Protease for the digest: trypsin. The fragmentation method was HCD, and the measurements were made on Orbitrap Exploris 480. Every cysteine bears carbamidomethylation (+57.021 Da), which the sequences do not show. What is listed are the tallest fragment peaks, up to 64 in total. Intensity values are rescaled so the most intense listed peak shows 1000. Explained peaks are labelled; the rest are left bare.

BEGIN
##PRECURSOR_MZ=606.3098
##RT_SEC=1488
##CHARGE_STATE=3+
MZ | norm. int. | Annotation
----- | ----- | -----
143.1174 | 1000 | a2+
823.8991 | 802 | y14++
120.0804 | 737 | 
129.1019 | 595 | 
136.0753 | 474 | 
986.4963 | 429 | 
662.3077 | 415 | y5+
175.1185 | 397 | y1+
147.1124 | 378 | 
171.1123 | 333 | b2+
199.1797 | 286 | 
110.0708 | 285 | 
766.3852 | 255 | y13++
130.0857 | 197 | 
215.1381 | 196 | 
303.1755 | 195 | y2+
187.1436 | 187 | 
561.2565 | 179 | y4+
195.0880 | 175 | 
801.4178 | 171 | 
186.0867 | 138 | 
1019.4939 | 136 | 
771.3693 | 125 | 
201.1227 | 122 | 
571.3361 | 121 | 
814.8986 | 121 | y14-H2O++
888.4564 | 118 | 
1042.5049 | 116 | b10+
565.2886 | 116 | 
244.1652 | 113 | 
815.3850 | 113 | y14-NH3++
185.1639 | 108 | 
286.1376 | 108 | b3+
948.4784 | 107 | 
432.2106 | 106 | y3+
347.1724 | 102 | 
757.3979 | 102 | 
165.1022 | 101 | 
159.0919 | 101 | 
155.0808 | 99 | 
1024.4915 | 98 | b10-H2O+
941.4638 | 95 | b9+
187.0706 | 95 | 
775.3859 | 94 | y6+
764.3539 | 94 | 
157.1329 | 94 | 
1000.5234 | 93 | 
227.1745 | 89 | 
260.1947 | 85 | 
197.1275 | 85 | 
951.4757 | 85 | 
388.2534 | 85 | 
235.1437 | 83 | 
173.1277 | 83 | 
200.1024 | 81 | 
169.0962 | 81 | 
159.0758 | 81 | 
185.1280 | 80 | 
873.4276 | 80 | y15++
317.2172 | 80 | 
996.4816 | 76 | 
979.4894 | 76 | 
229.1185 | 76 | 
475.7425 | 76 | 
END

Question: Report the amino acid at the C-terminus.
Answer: Arginine, i.e. R.

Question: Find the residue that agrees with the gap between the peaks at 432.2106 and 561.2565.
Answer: The spacing of 129.0459 matches glutamate (E), whose residue mass is 129.0426.

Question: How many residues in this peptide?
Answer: Residue count: 16.

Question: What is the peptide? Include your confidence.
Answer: AVDAIRADETLTEEQR (90%)

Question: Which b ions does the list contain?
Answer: b2, b3, b9 and b10.

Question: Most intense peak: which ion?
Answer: m/z 143.1174, ion a2+, the first 2 residues (AV), charge 1+, minus CO.

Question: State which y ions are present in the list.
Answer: y1, y2, y3, y4, y5, y6, y13, y14 and y15.